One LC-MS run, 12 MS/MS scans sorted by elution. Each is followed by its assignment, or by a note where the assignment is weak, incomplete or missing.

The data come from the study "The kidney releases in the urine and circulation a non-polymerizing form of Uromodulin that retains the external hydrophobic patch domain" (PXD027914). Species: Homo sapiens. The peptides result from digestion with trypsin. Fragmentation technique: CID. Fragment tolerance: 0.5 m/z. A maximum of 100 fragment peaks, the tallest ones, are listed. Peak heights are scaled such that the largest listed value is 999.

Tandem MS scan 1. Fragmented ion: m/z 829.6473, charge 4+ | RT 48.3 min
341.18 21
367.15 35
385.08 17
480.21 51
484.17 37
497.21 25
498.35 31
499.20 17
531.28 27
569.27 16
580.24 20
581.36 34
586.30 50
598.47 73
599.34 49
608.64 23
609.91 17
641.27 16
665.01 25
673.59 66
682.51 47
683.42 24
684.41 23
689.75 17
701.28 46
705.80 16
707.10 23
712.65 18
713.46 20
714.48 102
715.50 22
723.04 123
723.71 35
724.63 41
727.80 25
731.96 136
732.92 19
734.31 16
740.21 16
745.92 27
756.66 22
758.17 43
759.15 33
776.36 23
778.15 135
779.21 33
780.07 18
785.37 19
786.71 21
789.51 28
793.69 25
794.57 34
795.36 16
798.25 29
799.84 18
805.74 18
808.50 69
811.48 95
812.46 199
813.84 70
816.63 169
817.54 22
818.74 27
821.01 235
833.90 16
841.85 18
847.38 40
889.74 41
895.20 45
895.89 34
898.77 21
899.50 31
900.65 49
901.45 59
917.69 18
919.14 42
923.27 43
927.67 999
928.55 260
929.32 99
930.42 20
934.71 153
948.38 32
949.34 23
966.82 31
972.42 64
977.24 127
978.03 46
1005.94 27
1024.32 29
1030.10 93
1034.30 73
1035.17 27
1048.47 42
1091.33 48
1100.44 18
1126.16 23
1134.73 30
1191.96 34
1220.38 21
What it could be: {"QTATLTC(+57.02)TGNSN(+0.98)IVGNQGAAWLQQHQGHPPK": "40%", "QTATLTC(+57.02)TGNSNIVGN(+0.98)QGAAWLQQHQGHPPK": "15%", "QTATLTC(+57.02)TGNSNIVGNQGAAWLQQ(+0.98)HQGHPPK": "5%", "QTATLTC(+57.02)TGNSNIVGNQGAAWLQQHQ(+0.98)GHPPK": "5%"}
Measured neutral mass: 3314.560 Da
Peak assignments for the first candidate:
y3: 341.18
y14++: 778.15
y17++: 927.67
y18++: 977.24
b7: 776.36
b10: 1048.47
b14++: 731.96
y26+++ or b9: 934.71

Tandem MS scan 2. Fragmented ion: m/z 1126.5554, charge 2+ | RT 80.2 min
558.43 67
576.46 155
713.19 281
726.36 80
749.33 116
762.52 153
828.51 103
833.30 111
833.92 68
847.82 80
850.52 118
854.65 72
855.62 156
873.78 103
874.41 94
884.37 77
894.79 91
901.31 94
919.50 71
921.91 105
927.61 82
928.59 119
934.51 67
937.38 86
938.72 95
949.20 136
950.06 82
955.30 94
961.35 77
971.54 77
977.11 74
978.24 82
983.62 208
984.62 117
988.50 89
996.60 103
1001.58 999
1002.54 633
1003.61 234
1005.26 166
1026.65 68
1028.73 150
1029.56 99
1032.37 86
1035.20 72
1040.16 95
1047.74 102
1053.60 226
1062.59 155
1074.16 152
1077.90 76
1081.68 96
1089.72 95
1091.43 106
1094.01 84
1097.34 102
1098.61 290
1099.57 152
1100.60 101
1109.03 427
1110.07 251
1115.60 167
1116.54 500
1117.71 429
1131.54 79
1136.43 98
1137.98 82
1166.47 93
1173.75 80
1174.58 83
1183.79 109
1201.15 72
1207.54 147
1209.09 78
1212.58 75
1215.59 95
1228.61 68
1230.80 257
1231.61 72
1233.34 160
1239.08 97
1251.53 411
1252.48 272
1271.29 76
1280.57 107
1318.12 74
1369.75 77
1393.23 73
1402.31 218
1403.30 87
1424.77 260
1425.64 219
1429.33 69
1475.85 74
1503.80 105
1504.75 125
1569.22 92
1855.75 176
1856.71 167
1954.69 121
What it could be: {"VGYVSGWGQSDN(+0.98)FKLTDHLK": "99%"}
Error: +2.4 ppm; Share of listed intensity explained: 31%; Taxon: Homo sapiens; Measured neutral mass: 2251.096 Da
Peak assignments:
y6: 726.36
y7: 854.65
y8: 1001.58
y9: 1116.54
y13: 1503.80
b7: 749.33
b9: 934.51
b11: 1136.43
b12: 1251.53
b17: 1855.75
y8-H2O: 983.62
y9-H2O: 1098.61
y8-H2O M+1: 984.62
y8 M+1: 1002.54
y9-H2O M+1: 1099.57
b12 M+1: 1252.48
b17 M+1: 1856.71

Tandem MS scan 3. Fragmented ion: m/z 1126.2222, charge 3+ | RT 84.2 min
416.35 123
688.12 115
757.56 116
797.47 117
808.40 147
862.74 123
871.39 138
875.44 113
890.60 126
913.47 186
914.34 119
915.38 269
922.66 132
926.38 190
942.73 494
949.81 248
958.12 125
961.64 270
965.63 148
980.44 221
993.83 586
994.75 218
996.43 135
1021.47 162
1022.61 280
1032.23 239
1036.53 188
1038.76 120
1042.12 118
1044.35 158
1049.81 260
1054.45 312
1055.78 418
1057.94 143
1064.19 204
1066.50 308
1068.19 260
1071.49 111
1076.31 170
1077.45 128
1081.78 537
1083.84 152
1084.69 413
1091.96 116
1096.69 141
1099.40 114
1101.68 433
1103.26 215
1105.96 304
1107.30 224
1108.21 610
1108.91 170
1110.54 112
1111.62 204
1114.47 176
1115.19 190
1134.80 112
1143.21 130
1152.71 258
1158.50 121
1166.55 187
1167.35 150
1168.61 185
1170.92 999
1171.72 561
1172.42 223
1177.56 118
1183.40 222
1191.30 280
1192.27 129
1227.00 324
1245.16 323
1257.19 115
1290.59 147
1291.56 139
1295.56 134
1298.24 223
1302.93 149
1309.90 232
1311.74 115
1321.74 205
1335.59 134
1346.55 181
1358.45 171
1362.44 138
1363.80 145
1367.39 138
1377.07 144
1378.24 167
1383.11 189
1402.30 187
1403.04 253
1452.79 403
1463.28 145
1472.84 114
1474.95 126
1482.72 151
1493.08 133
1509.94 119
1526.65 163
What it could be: {"VIFITANEANHNSN(+0.98)TTTDEHGLAQFSITTTK": "55%", "VIFITANEANHN(+0.98)SNTTTDEHGLAQFSITTTK": "35%", "VIFITANEAN(+0.98)HNSNTTTDEHGLAQFSITTTK": "5%"}
Taxon: Bos taurus; Measured neutral mass: 3375.645 Da
Peak assignments for the first candidate:
y7: 797.47
y9: 996.43
y11: 1166.55
y16++: 875.44
y21++: 1152.71
y23++: 1245.16
y24++: 1309.90
y26++: 1402.30
y27++: 1452.79
y29+++: 1055.78
b14: 1526.65
b17++: 915.38
b20++: 1105.96
b21++: 1134.80
b22++: 1191.30
b23++: 1227.00
b24++: 1290.59

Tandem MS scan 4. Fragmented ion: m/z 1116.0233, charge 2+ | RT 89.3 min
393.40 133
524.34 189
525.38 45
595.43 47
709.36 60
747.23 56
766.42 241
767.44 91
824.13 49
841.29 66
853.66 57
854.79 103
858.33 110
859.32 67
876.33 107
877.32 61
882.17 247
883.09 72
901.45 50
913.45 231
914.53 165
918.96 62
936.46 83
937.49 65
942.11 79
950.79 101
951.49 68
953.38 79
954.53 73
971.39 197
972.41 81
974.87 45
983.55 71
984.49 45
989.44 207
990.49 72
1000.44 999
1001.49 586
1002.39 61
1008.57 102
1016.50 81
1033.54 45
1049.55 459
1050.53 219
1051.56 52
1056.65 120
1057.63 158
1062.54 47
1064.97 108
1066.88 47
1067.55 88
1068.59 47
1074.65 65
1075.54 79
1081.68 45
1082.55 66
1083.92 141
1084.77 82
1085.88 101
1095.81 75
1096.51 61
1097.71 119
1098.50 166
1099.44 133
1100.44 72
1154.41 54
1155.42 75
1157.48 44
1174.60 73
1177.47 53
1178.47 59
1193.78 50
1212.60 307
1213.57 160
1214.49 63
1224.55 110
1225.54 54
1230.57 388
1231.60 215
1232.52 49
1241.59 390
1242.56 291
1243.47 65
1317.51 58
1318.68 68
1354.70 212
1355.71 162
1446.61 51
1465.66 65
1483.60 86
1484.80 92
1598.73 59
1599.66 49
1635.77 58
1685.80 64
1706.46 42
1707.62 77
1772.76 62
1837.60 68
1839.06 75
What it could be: {"TLN(+0.98)QSSDELQLSM(+15.99)GNAMFVK picked at isotope +1": "90%"}
Share of listed intensity explained: 55%; Taxon: Homo sapiens; Measured neutral mass: 2230.032 Da (M+1 peak)
Peak assignments:
y3: 393.40
y4: 524.34
y5: 595.43
y6: 709.36
y7: 766.42
y8: 913.45
y9: 1000.44
y11: 1241.59
y12: 1354.70
y13: 1483.60
y14: 1598.73
y15: 1685.80
y16: 1772.76
y18++: 1008.57
y19++: 1064.97
b7: 747.23
b8: 876.33
b9: 989.44
b11: 1230.57
b12: 1317.51
b15: 1635.77
y10-NH3: 1096.51
y11-NH3: 1224.55
y13-H2O: 1465.66
b8-H2O: 858.33
b9-H2O: 971.39
b11-H2O: 1212.60
b13-H2O: 1446.61
y4 M+1: 525.38
y7 M+1: 767.44
b8 M+1: 877.32
y8 M+1: 914.53
b9 M+1: 990.49
y9 M+1: 1001.49
y11-NH3 M+1: 1225.54
b11 M+1: 1231.60
y11 M+1: 1242.56
y12 M+1: 1355.71
y14 M+1: 1599.66

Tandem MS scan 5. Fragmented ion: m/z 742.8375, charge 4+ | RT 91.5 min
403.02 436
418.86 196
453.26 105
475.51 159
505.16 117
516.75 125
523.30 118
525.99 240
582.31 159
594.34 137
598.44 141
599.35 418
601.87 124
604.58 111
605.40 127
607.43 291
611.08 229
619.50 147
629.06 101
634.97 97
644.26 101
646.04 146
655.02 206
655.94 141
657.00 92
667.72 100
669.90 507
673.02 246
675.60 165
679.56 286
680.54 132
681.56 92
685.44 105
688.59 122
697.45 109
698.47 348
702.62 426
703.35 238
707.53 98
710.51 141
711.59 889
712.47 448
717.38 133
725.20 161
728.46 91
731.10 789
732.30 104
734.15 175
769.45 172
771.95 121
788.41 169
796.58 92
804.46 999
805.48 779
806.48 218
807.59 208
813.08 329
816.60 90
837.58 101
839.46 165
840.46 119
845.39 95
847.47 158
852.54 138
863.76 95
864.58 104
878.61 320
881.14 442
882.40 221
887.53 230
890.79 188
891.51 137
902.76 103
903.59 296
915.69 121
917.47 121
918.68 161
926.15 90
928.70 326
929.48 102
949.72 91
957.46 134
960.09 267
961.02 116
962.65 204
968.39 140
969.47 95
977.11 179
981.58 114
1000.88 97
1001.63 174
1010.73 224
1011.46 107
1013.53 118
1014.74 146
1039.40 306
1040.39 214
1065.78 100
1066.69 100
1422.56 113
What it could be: {"GQLHREN(+0.98)ITYMMMSHVAEQEEMFR": "55%", "GQ(+0.98)LHRENITYMMMSHVAEQEEMFR": "40%"}
Taxon: Bos taurus; Measured neutral mass: 2967.321 Da
Peak assignments for the first candidate:
y3: 453.26
y4: 582.31
y6: 839.46
y7: 968.39
y8: 1039.40
y13++: 813.08
y14++: 878.61
y15++: 960.09
y16++: 1010.73
y22+++: 928.70
b7++: 418.86
b9++: 525.99
b10++: 607.43
b14++: 847.47
b17++: 1000.88
b18++: 1065.78
b6-H2O: 703.35
y5 or y17+++: 711.59
y7 M+1: 969.47
y8 M+1: 1040.39

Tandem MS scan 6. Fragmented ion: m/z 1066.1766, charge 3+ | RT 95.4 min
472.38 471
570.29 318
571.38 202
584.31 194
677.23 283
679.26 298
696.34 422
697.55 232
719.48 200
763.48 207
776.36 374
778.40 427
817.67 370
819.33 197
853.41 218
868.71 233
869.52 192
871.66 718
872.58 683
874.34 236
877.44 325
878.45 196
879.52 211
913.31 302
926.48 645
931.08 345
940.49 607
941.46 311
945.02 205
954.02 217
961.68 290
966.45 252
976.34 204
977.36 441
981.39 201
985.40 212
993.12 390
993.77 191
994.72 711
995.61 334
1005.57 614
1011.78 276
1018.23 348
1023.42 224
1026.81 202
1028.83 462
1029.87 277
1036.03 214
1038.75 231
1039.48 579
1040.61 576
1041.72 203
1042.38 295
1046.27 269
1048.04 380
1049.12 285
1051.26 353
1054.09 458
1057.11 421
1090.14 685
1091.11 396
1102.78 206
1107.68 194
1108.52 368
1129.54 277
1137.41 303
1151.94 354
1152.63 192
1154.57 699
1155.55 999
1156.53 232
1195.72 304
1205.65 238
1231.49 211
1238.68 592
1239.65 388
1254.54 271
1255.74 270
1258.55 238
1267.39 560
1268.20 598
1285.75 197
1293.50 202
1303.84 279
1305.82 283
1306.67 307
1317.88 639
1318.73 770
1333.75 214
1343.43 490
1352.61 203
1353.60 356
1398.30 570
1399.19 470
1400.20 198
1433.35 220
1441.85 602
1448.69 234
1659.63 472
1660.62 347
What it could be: {"VTISC(+57.02)TGSSSNIGAGYDVHWYQ(+0.98)QLPGTAPK picked at isotope +1": "85%"}
Share of listed intensity explained: 16%; Taxon: Homo sapiens; Measured neutral mass: 3195.508 Da (M+1 peak)
Peak assignments:
y6: 570.29
y9: 940.49
y13++: 763.48
y16++: 931.08
y17++: 966.45
y20++: 1108.52
y21++: 1151.94
y22++: 1195.72
y26++: 1398.30
y27++: 1441.85
y27+++: 961.68
b7: 719.48
b16++: 778.40
b19++: 954.02
b19-H2O++: 945.02
y9 M+1: 941.46

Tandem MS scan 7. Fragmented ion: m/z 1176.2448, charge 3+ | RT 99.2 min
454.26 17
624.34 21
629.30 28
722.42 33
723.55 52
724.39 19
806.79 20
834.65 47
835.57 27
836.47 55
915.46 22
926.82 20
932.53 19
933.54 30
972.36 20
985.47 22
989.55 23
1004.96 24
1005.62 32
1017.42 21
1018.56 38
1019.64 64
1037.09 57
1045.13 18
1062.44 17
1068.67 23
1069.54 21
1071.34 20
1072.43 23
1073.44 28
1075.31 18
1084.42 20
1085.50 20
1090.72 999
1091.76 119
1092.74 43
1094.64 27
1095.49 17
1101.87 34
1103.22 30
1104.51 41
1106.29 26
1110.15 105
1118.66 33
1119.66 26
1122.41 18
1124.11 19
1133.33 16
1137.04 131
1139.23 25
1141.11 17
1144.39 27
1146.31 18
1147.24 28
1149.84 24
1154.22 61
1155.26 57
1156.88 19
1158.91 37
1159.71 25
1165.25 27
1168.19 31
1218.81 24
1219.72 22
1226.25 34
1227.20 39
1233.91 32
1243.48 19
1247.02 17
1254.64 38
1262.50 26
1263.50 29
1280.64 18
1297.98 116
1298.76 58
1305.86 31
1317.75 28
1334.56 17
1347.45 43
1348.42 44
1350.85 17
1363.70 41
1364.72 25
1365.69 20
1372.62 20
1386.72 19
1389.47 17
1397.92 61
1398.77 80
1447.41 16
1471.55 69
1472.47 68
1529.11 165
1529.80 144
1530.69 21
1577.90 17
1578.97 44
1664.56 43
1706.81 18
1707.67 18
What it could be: not identified
Measured neutral mass: 3525.713 Da

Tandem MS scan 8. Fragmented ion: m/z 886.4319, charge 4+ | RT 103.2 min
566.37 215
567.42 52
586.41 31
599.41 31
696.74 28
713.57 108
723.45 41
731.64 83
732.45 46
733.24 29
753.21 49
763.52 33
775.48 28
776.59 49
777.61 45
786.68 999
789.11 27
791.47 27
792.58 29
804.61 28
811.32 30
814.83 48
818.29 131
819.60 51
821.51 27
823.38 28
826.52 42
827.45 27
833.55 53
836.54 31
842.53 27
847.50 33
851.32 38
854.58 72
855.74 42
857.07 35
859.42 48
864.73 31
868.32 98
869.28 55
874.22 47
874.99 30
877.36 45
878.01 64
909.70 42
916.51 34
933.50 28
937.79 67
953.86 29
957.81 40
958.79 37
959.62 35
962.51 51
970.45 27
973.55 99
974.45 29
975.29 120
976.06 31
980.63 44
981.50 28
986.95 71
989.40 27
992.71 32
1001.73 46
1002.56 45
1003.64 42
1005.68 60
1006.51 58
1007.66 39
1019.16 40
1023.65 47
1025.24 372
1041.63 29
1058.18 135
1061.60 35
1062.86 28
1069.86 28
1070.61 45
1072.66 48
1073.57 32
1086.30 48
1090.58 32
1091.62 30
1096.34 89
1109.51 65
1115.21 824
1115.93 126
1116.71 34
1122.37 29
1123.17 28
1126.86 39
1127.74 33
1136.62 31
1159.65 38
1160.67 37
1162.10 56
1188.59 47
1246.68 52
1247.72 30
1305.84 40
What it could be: {"SLGN(+0.98)VNFTVSAEALESQELC(+57.02)GTEVPSVPEHGRK": "45%", "SLGNVN(+0.98)FTVSAEALESQELC(+57.02)GTEVPSVPEHGRK": "45%"}
Taxon: Homo sapiens; Measured neutral mass: 3541.698 Da
Peak assignments for the first candidate:
y6: 723.45
y22+++: 818.29
y31+++: 1115.21
b9: 933.50
y30+++ or b21-NH3++: 1096.34

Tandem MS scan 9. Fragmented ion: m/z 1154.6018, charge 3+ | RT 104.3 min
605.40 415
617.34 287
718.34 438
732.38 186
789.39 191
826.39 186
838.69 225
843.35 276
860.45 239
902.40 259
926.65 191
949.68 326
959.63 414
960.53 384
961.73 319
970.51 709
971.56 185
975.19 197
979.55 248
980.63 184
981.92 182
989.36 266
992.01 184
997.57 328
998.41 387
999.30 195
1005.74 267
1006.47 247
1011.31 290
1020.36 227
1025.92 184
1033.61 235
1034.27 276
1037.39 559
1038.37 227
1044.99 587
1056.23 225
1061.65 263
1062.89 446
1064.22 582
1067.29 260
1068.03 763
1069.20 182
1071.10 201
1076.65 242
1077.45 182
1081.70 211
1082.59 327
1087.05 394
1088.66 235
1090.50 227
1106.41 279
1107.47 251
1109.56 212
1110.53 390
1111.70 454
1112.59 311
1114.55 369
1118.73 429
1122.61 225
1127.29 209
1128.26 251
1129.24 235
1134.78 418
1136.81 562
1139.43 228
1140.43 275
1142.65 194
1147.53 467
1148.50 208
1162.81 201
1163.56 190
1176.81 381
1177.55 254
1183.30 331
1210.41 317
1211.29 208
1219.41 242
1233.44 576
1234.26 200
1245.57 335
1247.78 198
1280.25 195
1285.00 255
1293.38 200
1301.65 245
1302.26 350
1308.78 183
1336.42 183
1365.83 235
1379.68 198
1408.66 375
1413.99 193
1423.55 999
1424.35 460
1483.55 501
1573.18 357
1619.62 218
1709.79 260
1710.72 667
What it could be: {"TKPREEQYN(+0.98)STYRVVSVLTVLHQDWLNGK": "50%", "TKPREEQ(+0.98)YNSTYRVVSVLTVLHQDWLNGK": "45%"}
Measured neutral mass: 3460.784 Da
Peak assignments for the first candidate:
y5: 617.34
y6: 732.38
y7: 860.45
y8: 997.57
y9: 1110.53
y10++: 605.40
y18++: 1064.22
y19++: 1114.55
b9: 1147.53
b16++: 970.51
b17++: 1020.36
b18++: 1076.65
b18+++: 718.34
b19++: 1127.29
b20++: 1176.81
b21++: 1233.44
b22++: 1301.65
b23++: 1365.83
b26++: 1573.18
b27+++: 1087.05
y7-NH3: 843.35
y12 or b24++: 1423.55
b9 M+1: 1148.50

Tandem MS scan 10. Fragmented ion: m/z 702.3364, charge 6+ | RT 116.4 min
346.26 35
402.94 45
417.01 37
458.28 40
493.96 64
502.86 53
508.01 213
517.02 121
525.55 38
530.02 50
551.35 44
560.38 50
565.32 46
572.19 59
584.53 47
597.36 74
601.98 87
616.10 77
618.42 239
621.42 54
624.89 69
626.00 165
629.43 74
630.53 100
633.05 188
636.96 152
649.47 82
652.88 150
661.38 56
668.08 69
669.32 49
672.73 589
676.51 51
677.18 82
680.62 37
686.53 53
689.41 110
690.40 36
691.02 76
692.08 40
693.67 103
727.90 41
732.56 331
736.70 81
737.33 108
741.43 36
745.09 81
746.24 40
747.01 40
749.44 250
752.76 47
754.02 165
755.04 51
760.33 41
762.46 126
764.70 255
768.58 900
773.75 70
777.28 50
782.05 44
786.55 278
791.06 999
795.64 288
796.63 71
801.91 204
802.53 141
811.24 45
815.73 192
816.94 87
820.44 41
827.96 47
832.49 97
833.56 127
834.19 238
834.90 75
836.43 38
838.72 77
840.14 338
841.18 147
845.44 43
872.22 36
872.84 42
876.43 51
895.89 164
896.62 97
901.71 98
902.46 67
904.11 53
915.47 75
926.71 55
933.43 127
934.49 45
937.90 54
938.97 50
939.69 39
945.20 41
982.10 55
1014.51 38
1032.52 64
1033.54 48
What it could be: {"YFAHSILTVSEEEWNTGQTYTC(+57.02)VVAHEALPN(+0.98)RVTER": "35%", "YFAHSILTVSEEEWN(+0.98)TGQTYTC(+57.02)VVAHEALPNRVTER": "10%", "YFAHSILTVSEEEWNTGQ(+0.98)TYTC(+57.02)VVAHEALPNRVTER": "5%", "YFAHSILTVSEEEWNTGQTYTC(+57.02)VVAHEALPNRVTER picked at isotope +1": "5%"}
Measured neutral mass: 4207.975 Da
Peak assignments for the first candidate:
y21+++: 801.91
y22+++: 840.14
b7: 832.49
b8: 933.43
b9: 1032.52
b9++: 517.02
b12++: 689.41
b13++: 754.02
b8 M+1: 934.49
b9 M+1: 1033.54

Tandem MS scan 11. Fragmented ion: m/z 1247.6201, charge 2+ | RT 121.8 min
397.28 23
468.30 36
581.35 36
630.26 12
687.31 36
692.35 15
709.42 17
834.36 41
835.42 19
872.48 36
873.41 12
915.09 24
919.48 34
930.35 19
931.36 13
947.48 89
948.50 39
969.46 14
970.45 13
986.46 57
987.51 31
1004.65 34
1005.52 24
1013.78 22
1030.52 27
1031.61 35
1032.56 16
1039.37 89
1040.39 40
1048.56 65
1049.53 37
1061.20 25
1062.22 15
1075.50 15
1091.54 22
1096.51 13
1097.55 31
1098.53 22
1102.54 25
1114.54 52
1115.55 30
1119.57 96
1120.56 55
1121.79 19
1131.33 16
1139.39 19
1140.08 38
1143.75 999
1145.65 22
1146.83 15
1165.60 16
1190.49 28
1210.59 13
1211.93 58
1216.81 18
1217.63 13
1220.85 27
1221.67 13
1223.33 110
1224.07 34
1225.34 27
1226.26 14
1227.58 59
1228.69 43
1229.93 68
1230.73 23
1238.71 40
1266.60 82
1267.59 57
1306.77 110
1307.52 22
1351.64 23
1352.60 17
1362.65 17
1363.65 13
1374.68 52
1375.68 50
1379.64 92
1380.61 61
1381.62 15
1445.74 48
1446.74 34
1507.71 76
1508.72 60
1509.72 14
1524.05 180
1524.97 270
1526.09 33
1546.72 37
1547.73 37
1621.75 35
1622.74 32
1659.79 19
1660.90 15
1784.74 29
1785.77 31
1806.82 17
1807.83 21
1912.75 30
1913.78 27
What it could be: {"NTGREEFLTAFLQN(+0.98)YQLAYSK": "45%", "NTGREEFLTAFLQ(+0.98)NYQLAYSK": "20%", "NTGREEFLTAFLQNYQLAYSK picked at isotope +1": "10%", "NTGREEFLTAFLQNYQ(+0.98)LAYSK": "5%"}
Taxon: Homo sapiens; Measured neutral mass: 2493.226 Da
Peak assignments for the first candidate:
y3: 397.28
y4: 468.30
y5: 581.35
y6: 709.42
y7: 872.48
y8: 987.51
y9: 1115.55
y15: 1807.83
y19++: 1140.08
b6: 687.31
b7: 834.36
b8: 947.48
b9: 1048.56
b10: 1119.57
b11: 1266.60
b12: 1379.64
b13: 1507.71
b14: 1622.74
y9-H2O: 1097.55
b9-H2O: 1030.52
b9-NH3: 1031.61
b10-NH3: 1102.54
a8: 919.48
a10: 1091.54
b7 M+1: 835.42
y7 M+1: 873.41
b8 M+1: 948.50
b9-NH3 M+1: 1032.56
b9 M+1: 1049.53
b10 M+1: 1120.56
b11 M+1: 1267.59
b12 M+1: 1380.61
b13 M+1: 1508.72

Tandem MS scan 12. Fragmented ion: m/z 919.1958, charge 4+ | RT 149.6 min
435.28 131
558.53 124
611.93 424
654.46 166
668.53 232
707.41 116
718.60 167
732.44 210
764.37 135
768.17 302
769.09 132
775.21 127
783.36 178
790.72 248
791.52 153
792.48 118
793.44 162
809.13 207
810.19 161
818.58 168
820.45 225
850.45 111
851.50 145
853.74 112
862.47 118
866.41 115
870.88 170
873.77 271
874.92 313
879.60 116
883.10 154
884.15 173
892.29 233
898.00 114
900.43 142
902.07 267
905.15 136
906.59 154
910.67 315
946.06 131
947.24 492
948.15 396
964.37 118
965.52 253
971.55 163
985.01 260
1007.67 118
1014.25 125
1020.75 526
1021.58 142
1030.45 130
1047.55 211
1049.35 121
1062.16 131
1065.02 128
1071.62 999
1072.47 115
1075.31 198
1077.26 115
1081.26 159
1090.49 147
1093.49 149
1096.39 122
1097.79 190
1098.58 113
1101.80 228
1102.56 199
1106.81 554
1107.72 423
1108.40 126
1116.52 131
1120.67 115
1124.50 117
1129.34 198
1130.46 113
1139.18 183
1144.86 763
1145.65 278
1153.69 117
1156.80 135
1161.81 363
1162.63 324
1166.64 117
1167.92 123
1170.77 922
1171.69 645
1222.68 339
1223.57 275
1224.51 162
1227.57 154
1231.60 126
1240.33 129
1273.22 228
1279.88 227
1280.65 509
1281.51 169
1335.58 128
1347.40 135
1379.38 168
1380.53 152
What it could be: {"N(+0.98)EEYNKSVQEIQATFFYFTPNKTEDTIFLR": "60%", "NEEYN(+0.98)KSVQEIQATFFYFTPNKTEDTIFLR": "20%", "NEEYNKSVQ(+0.98)EIQATFFYFTPNKTEDTIFLR": "15%"}
Measured neutral mass: 3672.754 Da
Peak assignments for the first candidate:
y3: 435.28
y6: 764.37
b7: 866.41
b9: 1093.49
b10: 1222.68
b10++: 611.93
b11: 1335.58
b11++: 668.53
b13++: 768.17
b18++: 1120.67
b8 or b16++: 965.52
b10 M+1: 1223.57